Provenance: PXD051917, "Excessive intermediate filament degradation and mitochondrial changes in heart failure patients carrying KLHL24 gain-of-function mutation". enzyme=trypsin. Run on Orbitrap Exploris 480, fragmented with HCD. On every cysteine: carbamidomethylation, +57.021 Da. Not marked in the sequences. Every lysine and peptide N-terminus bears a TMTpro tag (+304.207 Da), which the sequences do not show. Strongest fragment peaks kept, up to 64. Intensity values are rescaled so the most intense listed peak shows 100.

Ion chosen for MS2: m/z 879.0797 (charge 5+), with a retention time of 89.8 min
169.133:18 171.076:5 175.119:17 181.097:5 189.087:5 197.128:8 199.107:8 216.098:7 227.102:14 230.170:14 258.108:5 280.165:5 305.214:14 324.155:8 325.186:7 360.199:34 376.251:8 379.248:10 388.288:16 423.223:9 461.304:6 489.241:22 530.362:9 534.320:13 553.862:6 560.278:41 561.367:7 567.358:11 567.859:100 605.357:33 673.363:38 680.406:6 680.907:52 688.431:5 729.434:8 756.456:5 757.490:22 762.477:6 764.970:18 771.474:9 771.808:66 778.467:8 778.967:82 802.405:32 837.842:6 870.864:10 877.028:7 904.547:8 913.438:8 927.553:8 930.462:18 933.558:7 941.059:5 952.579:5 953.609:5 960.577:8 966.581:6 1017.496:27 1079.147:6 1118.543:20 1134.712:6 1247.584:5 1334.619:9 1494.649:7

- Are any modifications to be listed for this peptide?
  Modifications to report: none.

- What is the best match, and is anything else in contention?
  ASAAPKPEPVPVQKPTVTSVCSETSQELAEGQR, probability 0.99

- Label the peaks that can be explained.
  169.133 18 PV-CO internal
171.076 5 TS-H2O internal
175.119 17 y1
181.097 5 PT-H2O internal
189.087 5 TS internal
197.128 8 PV internal
199.107 8 PT internal
216.098 7 SQ internal
227.102 14 PE internal
230.170 14 unassigned
258.108 5 QE internal
280.165 5 unassigned
305.214 14 intact tag
324.155 8 PEP internal
325.186 7 PVQ internal
360.199 34 y3
376.251 8 b1
379.248 10 unassigned
388.288 16 unassigned
423.223 9 PEPV internal
461.304 6 unassigned
489.241 22 y4
530.362 9 PK internal
534.320 13 b3
553.862 6 unassigned
560.278 41 y5
561.367 7 QK internal
567.358 11 unassigned
567.859 100 b6++
605.357 33 b4
673.363 38 y6
680.406 6 unassigned
680.907 52 b8++
688.431 5 unassigned
729.434 8 b9++
756.456 5 PKPE internal
757.490 22 PVQK internal
762.477 6 unassigned
764.970 18 unassigned
771.474 9 unassigned
771.808 66 b14+++
778.467 8 unassigned
778.967 82 b10++
802.405 32 y7
837.842 6 b16+++
870.864 10 b17+++
877.028 7 b12++
904.547 8 b18+++
913.438 8 y8-NH3
927.553 8 unassigned
930.462 18 y8
933.558 7 b19+++
941.059 5 b13++
952.579 5 PKPEPV internal
953.609 5 PVPVQK internal
960.577 8 unassigned
966.581 6 b20+++
1017.496 27 y9
1079.147 6 unassigned
1118.543 20 y10
1134.712 6 b6
1247.584 5 y11
1334.619 9 y12
1494.649 7 y13

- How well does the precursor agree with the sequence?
  The calculated value is m/z 879.0798, and the resulting error is -0.1 ppm.